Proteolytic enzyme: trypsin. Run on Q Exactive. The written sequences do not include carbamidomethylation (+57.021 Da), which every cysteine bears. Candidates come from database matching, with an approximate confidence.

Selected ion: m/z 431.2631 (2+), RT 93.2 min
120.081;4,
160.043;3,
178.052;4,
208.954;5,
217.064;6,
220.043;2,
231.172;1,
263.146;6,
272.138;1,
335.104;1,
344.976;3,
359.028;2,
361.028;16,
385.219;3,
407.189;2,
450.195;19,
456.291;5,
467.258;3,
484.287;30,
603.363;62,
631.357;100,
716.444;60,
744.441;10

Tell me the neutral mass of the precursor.
Using (m/z − 1.00728) × 2, the mass is 860.512 Da.

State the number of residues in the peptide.
7 amino acid residues.

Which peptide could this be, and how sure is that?
RDIVFLV
Confidence: firm, 98%
Runners-up: none

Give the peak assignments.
{"y2": 231.17, "b2": 272.14, "b3": 385.22, "b4": 484.29, "b5": 631.36, "b6": 744.44, "b4-NH3": 467.26, "a4": 456.29, "a5": 603.36, "a6": 716.44, "immonium F": 120.08}

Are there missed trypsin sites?
1, located after R1.